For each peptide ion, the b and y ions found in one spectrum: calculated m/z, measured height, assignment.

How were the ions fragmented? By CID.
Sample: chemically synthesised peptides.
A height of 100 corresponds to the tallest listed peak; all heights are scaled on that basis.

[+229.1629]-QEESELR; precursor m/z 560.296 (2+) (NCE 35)
175.119	10	y1+
288.203	80	y2+
358.229	11	b1+
417.246	2	y3+
487.271	17	b2+
504.278	20	y4+
616.314	23	b3+
633.320	10	y5+
703.346	9	b4+
762.363	11	y6+
832.389	100	b5+
945.473	15	b6+

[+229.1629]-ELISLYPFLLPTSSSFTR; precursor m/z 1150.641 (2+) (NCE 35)
359.213	9	b1+
472.297	18	b2+
585.381	24	b3+
597.299	1	y5+
672.413	24	b4+
684.331	2	y6+
785.497	37	b5+
882.432	35	y8+
948.560	67	b6+
995.516	15	y9+
1045.613	2	b7+
1108.600	5	y10+
1192.682	4	b8+
1255.668	4	y11+
1305.766	11	b9+
1352.721	100	y12+
1418.850	15	b10+
1515.784	47	y13+
1628.868	11	y14+
1715.900	31	y15+
1828.984	8	y16+
1942.068	4	y17+

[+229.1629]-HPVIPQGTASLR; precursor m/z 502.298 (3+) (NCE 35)
282.179	12	b3++
338.721	26	b4++
367.229	6	b1+
415.230	100	y8++
451.276	5	b6++
471.772	21	y9++
479.787	2	b7++
521.306	1	y10++
547.320	1	y5+
563.350	15	b3+
569.833	1	y11++
604.341	6	y6+
676.434	44	b4+
732.400	2	y7+
829.453	23	y8+
942.537	1	y9+

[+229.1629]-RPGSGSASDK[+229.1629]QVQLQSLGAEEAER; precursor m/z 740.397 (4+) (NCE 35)
304.162	1	y2+
375.199	6	y3+
386.271	2	b1+
437.717	2	y8++
465.254	2	b8++
467.933	4	b10+++
504.241	10	y4+
510.619	10	b11+++
522.767	40	b9++
543.642	18	b12+++
545.262	1	y10++
586.328	54	b13+++
624.023	49	b14+++
633.284	11	y5+
666.709	100	b15+++
684.399	3	b5+
695.720	62	b16+++
701.396	5	b10++
704.321	15	y6+
706.373	1	y17+++
715.368	1	y13++
730.052	1	y18+++
752.422	18	b18+++
761.342	53	y7+
765.425	8	b11++
776.101	12	b19+++
807.080	5	y21+++
814.960	7	b12++
819.115	10	b20+++
862.129	18	b21+++
874.427	14	y8+
878.989	18	b13++
885.808	8	b22+++
929.500	22	b8+
935.531	28	b14++
958.026	12	y15++
961.458	33	y9+
999.560	11	b15++
1015.539	1	y16++
1043.076	6	b16++
1044.527	7	b9+
1059.055	1	y17++
1089.517	10	y10+
1099.618	2	b17++
1202.601	6	y11+
1330.660	4	y12+
1429.728	1	y13+

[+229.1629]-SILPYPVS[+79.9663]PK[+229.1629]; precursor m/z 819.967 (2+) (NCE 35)
317.202	7	b1+
376.276	12	y1+
430.286	17	b2+
473.328	100	y2+
543.370	54	b3+
605.328	2	y8++
640.327	6	y3+
661.870	2	y9++
739.395	8	y4+
803.486	28	b5+
836.448	7	y5+
999.511	26	y6+
1096.564	23	y7+
1166.606	2	b8+
1209.648	4	y8+
1263.659	2	b9+
1322.732	1	y9+

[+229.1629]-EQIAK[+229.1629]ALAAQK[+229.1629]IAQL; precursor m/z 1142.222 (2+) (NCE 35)
359.213	3	b1+
487.271	8	b2+
600.355	7	b3+
606.889	1	b7++
628.400	2	y10++
642.408	3	b8++
671.393	8	b4+
677.927	3	b9++
741.956	8	b10++
801.540	9	y5+
807.029	4	y11++
842.548	8	y12++
899.090	11	y13++
920.585	79	b11++
929.598	10	y6+
963.119	35	y14++
977.127	75	b12++
1000.635	22	y7+
1012.645	57	b13++
1028.651	30	b5+
1071.672	23	y8+
1076.675	100	b14++
1099.688	20	b6+
1184.756	13	y9+
1212.772	22	b7+
1255.794	20	y10+
1283.809	21	b8+
1354.846	12	b9+
1482.904	11	b10+
1613.051	6	y11+
1684.089	8	y12+
1797.173	3	y13+
1925.231	1	y14+

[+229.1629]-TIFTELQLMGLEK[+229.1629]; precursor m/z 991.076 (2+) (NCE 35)
331.218	20	b1+
376.276	41	y1+
444.302	35	b2+
460.278	1	y6++
505.318	29	y2+
591.370	38	b3+
618.402	18	y3+
675.424	100	y4+
692.418	27	b4+
769.429	2	y11++
806.464	96	y5+
821.461	98	b5+
825.971	2	y12++
919.548	76	y6+
934.545	71	b6+
1047.607	47	y7+
1062.603	97	b7+
1160.691	68	y8+
1175.687	83	b8+
1289.734	33	y9+
1306.728	46	b9+
1363.749	24	b10+
1390.781	44	y10+
1476.833	15	b11+
1537.850	48	y11+
1605.876	22	b12+
1650.934	19	y12+

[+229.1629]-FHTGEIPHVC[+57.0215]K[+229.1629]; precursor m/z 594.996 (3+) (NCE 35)
308.176	2	b3++
318.191	1	y3++
336.687	3	b4++
376.276	13	y1+
377.239	8	b1+
386.720	41	y4++
401.208	38	b5++
435.247	100	y5++
457.750	13	b6++
491.789	33	y6++
506.277	10	b7++
514.298	9	b2+
536.306	80	y2+
556.310	2	y7++
574.806	57	b8++
584.821	3	y8++
615.345	5	b3+
624.340	13	b9++
635.375	71	y3+
672.367	2	b4+
704.356	19	b10++
772.434	19	y4+
801.409	53	b5+
869.486	31	y5+
914.493	76	b6+
1148.605	1	b8+

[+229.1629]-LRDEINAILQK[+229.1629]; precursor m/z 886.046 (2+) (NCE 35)
343.254	6	b1+
376.276	66	y1+
458.295	3	y6++
485.780	7	b6++
499.355	30	b2+
504.334	63	y2+
514.837	2	y7++
521.298	9	b7++
577.840	12	b8++
614.382	100	b3+
617.418	90	y3+
634.382	14	b9++
698.411	21	b10++
714.922	18	y10++
730.502	24	y4+
743.425	29	b4+
801.540	25	y5+
856.509	39	b5+
915.582	30	y6+
970.552	24	b6+
1028.667	58	y7+
1041.589	25	b7+
1154.673	65	b8+
1157.709	95	y8+
1267.757	61	b9+
1272.736	48	y9+
1395.816	62	b10+
1428.837	3	y10+

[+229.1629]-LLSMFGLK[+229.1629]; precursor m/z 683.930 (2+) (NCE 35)
343.254	66	b1+
376.276	48	y1+
456.338	58	b2+
489.360	16	y2+
543.370	47	b3+
546.381	64	y3+
674.411	52	b4+
693.450	52	y4+
821.479	40	b5+
824.490	39	y5+
878.501	28	b6+
911.522	100	y6+
991.585	29	b7+
1024.606	84	y7+